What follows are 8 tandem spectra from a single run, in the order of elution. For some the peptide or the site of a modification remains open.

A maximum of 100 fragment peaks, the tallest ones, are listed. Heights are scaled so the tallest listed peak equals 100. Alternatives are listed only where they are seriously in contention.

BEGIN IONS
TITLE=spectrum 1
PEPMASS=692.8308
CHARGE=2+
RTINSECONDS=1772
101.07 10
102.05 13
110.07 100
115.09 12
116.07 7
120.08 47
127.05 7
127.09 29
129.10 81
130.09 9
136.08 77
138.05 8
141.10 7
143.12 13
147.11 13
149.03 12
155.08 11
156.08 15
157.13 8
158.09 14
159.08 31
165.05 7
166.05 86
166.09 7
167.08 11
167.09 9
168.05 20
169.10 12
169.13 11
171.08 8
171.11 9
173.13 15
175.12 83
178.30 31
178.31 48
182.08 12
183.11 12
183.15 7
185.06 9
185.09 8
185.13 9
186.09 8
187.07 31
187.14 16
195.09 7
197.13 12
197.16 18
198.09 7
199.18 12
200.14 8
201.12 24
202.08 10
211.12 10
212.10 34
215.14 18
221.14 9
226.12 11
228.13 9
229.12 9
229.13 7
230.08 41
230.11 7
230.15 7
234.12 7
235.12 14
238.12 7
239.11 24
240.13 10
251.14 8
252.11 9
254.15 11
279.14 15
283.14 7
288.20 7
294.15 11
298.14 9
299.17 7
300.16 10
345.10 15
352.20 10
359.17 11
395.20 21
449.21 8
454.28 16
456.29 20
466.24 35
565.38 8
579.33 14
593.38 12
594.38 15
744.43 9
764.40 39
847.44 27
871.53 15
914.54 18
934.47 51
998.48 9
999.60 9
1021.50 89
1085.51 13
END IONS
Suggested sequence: DALSSM[+15.9949]ANIAGYR, secure, 99%
Observed mass: 1383.647 Da | Order taken from the database: D1-A2, S5-M6, A7-N8, G11-Y12
Identified fragments:
m/z 136.08: immonium Y
m/z 158.09: y1-NH3
m/z 159.08: a2
m/z 175.12: y1
m/z 187.07: b2
m/z 299.17: ANI internal
m/z 300.16: b3
m/z 395.20: y3
m/z 449.21: y4-NH3
m/z 466.24: y4
m/z 579.33: y5
m/z 764.40: y7
m/z 847.44: y8-CH4SO
m/z 934.47: y9-CH4SO
m/z 998.48: y9
m/z 1021.50: y10-CH4SO
m/z 1085.51: y10

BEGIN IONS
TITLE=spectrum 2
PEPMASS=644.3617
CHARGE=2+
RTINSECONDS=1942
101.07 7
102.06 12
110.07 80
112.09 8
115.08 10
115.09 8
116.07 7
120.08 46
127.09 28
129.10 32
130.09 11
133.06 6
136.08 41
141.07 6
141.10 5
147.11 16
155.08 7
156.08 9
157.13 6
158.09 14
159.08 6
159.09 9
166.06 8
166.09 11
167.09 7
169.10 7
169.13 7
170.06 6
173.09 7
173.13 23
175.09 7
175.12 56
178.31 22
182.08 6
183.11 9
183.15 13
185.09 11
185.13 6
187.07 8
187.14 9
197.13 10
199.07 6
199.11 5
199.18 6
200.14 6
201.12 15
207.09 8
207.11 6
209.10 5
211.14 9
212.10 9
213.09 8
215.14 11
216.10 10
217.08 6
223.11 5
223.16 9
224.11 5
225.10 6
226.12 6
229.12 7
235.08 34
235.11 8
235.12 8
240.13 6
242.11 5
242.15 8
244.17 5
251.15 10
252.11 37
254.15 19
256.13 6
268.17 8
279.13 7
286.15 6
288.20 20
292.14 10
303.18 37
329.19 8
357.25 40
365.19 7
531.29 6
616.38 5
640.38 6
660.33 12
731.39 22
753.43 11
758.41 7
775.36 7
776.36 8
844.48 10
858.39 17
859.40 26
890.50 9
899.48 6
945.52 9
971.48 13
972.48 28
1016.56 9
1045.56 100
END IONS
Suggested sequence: ASIATISTADPIK, probable, 90%
Observed mass: 1286.709 Da | Order taken from the database: A1-S2, S7-D10, P11-I12
Identified fragments:
m/z 129.10: y1-H2O
m/z 130.09: y1-NH3
m/z 141.07: b2-H2O
m/z 147.11: y1
m/z 159.08: b2
m/z 244.17: a3
m/z 254.15: b3-H2O
m/z 357.25: y3
m/z 731.39: y7
m/z 844.48: y8
m/z 945.52: y9
m/z 1016.56: y10

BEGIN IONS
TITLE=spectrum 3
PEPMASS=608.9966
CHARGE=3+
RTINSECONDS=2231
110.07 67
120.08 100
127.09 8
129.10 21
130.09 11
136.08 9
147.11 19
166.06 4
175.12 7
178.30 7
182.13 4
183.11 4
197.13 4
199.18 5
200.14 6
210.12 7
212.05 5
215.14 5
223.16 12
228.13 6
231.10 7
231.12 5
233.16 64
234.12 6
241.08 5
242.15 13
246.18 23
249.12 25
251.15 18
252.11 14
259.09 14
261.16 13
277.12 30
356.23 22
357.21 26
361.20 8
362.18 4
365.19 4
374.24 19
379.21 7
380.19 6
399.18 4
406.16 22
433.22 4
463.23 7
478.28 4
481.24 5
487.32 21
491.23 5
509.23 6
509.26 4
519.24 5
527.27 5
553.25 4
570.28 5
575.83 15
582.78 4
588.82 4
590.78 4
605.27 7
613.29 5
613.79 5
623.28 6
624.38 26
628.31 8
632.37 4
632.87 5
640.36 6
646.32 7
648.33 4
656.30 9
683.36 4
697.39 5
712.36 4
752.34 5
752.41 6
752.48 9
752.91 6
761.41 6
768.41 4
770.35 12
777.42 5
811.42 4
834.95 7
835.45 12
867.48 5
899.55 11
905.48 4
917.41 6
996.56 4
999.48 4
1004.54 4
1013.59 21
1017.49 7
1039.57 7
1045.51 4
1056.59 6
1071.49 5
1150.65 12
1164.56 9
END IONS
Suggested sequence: unknown
Observed mass: 1823.968 Da

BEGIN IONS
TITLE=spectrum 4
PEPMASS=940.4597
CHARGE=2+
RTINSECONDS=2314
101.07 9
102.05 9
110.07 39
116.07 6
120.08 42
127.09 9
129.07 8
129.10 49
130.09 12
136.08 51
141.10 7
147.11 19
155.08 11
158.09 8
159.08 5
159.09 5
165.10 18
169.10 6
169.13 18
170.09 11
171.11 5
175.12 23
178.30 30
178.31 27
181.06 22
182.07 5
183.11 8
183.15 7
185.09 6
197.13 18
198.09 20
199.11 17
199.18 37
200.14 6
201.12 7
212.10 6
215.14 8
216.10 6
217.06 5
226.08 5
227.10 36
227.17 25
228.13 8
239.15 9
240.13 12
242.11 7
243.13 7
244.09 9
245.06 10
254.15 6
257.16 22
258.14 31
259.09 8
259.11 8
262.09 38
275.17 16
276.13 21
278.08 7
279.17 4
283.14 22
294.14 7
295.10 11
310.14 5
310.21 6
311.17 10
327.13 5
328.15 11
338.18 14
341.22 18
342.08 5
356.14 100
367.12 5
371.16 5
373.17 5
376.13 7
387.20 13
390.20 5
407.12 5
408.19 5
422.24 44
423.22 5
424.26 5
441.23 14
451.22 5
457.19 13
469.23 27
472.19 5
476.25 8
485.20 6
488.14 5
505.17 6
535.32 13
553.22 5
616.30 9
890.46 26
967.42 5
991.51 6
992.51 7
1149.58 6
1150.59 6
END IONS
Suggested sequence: LLNM[+15.9949]NEGTTPEEIFQK, secure, 99%
Observed mass: 1878.905 Da | Order taken from the database: M4-E6, G7-T8, P10-E12
Identified fragments:
m/z 101.07: immonium Q
m/z 102.05: immonium E
m/z 120.08: immonium F
m/z 129.10: y1-H2O
m/z 130.09: y1-NH3
m/z 147.11: y1
m/z 199.18: a2
m/z 227.17: b2
m/z 257.16: y2-H2O
m/z 258.14: y2-NH3
m/z 275.17: y2
m/z 310.14: TPE-H2O internal
m/z 328.15: TPE internal
m/z 341.22: b3
m/z 356.14: PEE internal
m/z 376.13: NM[+15.9949]N internal
m/z 390.20: EIF internal
m/z 422.24: y3
m/z 424.26: b4-CH4SO
m/z 457.19: TPEE internal
m/z 469.23: PEEI internal
m/z 505.17: NM[+15.9949]NE internal
m/z 535.32: y4
m/z 616.30: PEEIF internal
m/z 890.46: y7
m/z 991.51: y8
m/z 992.51: y8 isotope
m/z 1149.58: y10
m/z 1150.59: y10 isotope

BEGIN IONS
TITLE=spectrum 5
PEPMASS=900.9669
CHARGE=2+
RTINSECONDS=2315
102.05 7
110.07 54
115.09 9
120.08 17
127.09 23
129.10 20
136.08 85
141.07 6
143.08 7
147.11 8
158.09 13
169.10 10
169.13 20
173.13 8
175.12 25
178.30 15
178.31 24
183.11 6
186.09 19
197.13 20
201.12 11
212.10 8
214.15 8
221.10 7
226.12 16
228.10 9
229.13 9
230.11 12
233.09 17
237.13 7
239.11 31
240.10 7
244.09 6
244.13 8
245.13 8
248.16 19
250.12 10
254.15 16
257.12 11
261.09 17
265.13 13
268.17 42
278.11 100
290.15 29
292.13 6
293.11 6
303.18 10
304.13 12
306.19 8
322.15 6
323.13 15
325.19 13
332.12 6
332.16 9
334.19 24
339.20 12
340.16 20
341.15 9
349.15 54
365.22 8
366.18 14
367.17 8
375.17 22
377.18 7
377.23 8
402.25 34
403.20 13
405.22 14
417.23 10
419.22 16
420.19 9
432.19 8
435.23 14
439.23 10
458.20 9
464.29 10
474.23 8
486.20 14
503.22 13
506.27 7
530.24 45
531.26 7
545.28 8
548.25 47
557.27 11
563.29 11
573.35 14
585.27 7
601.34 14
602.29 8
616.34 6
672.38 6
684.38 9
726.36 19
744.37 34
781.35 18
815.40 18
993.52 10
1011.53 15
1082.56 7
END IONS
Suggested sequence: YNAATVVAPVAPVHTQY, secure, 99%
Observed mass: 1799.919 Da | Order taken from the database: Y1-N2, T5-V7, P9-V10, P12-V13, H14-Y17
Identified fragments:
m/z 110.07: immonium H
m/z 136.08: immonium Y
m/z 226.12: AAT-H2O internal
m/z 244.13: AAT internal
m/z 250.12: a2
m/z 257.12: NAA internal
m/z 261.09: b2-NH3
m/z 268.17: VAP internal
m/z 278.11: b2
m/z 292.13: y2-H2O
m/z 293.11: y2-NH3
m/z 332.12: b3-NH3
m/z 334.19: PVH internal
m/z 339.20: APVA internal
m/z 349.15: b3
m/z 365.22: PVAP internal
m/z 367.17: HTQ internal
m/z 405.22: APVH internal
m/z 420.19: b4
m/z 435.23: PVHT internal
m/z 464.29: PVAPV internal
m/z 503.22: b5-H2O
m/z 506.27: y9²⁺
m/z 530.24: y4-H2O
m/z 548.25: y4
m/z 563.29: PVHTQ internal
m/z 601.34: PVAPVH internal
m/z 602.29: b6-H2O
m/z 726.36: y6-H2O
m/z 744.37: y6
m/z 815.40: y7
m/z 993.52: y9-H2O
m/z 1011.53: y9
m/z 1082.56: y10

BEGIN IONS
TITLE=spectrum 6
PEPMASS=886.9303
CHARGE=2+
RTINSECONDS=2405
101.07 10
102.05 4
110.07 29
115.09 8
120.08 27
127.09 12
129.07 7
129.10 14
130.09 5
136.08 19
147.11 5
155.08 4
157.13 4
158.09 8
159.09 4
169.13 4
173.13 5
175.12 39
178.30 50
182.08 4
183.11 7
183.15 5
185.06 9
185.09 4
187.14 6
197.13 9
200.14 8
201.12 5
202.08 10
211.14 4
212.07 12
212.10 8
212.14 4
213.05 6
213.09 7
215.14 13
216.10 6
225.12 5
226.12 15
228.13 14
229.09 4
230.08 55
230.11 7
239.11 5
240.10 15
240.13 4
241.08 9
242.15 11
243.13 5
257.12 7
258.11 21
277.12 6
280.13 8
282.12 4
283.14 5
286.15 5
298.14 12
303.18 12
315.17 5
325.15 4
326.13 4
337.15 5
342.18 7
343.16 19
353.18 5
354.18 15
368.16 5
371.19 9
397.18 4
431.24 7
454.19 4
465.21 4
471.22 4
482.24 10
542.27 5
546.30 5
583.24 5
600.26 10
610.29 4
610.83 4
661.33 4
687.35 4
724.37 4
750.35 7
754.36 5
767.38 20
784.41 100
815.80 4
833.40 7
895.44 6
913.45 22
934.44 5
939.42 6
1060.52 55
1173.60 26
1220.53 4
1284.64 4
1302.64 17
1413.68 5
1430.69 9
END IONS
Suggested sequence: DNIQEIFEPQQQQR, secure, 99%
Observed mass: 1771.846 Da | Order taken from the database: D1-N2
Identified fragments:
m/z 101.07: immonium Q
m/z 102.05: immonium E
m/z 120.08: immonium F
m/z 158.09: y1-NH3
m/z 175.12: y1
m/z 200.14: NI-CO internal
m/z 202.08: a2
m/z 212.07: b2-H2O
m/z 213.05: b2-NH3
m/z 215.14: EI-CO internal
m/z 225.12: EI-H2O internal
m/z 226.12: PQ internal
m/z 228.13: NI internal
m/z 230.08: b2
m/z 230.11: QE-CO internal
m/z 240.10: QE-H2O internal
m/z 242.15: IQ internal
m/z 243.13: EI internal
m/z 257.12: QQ internal
m/z 258.11: QE internal
m/z 277.12: FE internal
m/z 286.15: y2-NH3
m/z 303.18: y2
m/z 315.17: a3
m/z 325.15: b3-H2O
m/z 326.13: b3-NH3
m/z 343.16: b3
m/z 353.18: IQE-H2O internal
m/z 354.18: PQQ internal
m/z 371.19: IQE internal
m/z 431.24: y3
m/z 454.19: b4-NH3
m/z 471.22: b4
m/z 482.24: PQQQ internal
m/z 542.27: y4-NH3
m/z 583.24: b5-NH3
m/z 600.26: b5
m/z 610.29: PQQQQ internal
m/z 687.35: y5
m/z 767.38: y6-NH3
m/z 784.41: y6
m/z 895.44: y7-H2O
m/z 913.45: y7
m/z 1060.52: y8
m/z 1173.60: y9
m/z 1284.64: y10-H2O
m/z 1302.64: y10
m/z 1413.68: y11-NH3
m/z 1430.69: y11

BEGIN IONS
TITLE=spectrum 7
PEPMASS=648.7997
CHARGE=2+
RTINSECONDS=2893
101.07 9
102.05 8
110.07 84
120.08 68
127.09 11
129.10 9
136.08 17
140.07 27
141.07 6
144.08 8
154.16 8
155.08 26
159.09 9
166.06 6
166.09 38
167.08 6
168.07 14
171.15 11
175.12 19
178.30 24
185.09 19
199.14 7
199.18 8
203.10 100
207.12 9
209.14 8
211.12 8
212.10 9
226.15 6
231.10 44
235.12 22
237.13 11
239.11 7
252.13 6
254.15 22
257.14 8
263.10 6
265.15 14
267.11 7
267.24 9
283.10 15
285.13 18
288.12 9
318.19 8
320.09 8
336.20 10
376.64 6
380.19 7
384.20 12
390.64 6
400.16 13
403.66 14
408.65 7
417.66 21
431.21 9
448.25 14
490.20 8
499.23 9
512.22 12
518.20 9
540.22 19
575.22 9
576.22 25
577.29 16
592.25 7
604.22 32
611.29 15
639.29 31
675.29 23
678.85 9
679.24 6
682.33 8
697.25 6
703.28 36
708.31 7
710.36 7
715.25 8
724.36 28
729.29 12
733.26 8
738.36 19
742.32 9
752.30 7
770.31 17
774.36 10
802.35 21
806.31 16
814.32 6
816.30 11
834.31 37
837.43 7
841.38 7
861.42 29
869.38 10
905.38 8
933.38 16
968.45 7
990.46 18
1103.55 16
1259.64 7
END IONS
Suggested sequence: TEGM[+15.9949]DFHVVVF, secure, 99%
Observed mass: 1295.585 Da | Order taken from the database: T1-E2, M4-F6
Identified fragments:
m/z 102.05: immonium E
m/z 110.07: immonium H
m/z 120.08: immonium F
m/z 166.09: y1
m/z 203.10: a2
m/z 231.10: b2
m/z 265.15: y2
m/z 288.12: b3
m/z 320.09: GM[+15.9949]D internal
m/z 336.20: HVV internal
m/z 384.20: FHV internal
m/z 400.16: DFH internal
m/z 408.65: b7-H2O²⁺
m/z 417.66: b7²⁺
m/z 499.23: DFHV internal
m/z 679.24: b6-H2O
m/z 697.25: b6
m/z 770.31: b7-CH4SO
m/z 806.31: a7
m/z 816.30: b7-H2O
m/z 834.31: b7
m/z 869.38: b8-CH4SO
m/z 905.38: a8
m/z 933.38: b8
m/z 968.45: b9-CH4SO

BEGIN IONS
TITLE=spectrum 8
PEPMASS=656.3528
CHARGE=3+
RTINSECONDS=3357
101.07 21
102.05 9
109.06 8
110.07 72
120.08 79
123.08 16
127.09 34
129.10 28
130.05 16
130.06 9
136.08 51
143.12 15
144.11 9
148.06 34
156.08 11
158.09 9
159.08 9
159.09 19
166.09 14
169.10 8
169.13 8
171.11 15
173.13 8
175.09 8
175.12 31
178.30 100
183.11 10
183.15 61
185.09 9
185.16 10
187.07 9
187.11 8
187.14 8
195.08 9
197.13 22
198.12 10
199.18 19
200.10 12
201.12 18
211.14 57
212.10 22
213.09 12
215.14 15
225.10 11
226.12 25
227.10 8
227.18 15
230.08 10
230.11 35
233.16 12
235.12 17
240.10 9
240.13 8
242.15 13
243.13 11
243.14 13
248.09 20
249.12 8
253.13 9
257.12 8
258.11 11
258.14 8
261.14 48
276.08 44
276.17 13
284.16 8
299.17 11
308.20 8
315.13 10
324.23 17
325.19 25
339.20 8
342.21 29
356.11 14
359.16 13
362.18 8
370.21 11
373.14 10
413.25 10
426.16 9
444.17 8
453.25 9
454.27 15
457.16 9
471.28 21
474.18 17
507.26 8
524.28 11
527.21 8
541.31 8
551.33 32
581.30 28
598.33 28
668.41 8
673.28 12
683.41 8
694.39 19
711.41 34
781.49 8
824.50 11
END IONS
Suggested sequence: K[+43.0058]AVAQGLITQEDAQPLLE, probable, 90%
Observed mass: 1966.037 Da | Order taken from the database: K1-A2, T9-Q14, P15-L16
Identified fragments:
m/z 101.07: immonium Q
m/z 102.05: immonium E
m/z 130.05: y1-H2O
m/z 144.11: a1
m/z 148.06: y1
m/z 198.12: b4-H2O²⁺
m/z 226.12: b2-NH3
m/z 242.15: AVA internal
m/z 243.13: y2-H2O
m/z 243.14: b2
m/z 257.12: AQG internal
m/z 261.14: y2
m/z 299.17: VAQ internal
m/z 315.13: DAQ internal
m/z 324.23: PLL internal
m/z 325.19: b3-NH3
m/z 339.20: QPL internal
m/z 342.21: b3
m/z 359.16: TQE internal
m/z 370.21: AVAQ internal
m/z 373.14: QED internal
m/z 413.25: b4
m/z 444.17: QEDA internal
m/z 454.27: b9-H2O²⁺
m/z 471.28: y4
m/z 474.18: TQED internal
m/z 524.28: b5-NH3
m/z 541.31: b5
m/z 581.30: b6-NH3
m/z 598.33: b6
m/z 683.41: a7
m/z 694.39: b7-NH3
m/z 711.41: b7
m/z 824.50: b8

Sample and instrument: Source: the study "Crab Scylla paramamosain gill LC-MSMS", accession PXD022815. Sample source (organism): Scylla paramamosain. Proteins were subjected to digestion with trypsin. The fragmentation method was HCD, and the measurements were made on Orbitrap Fusion Lumos.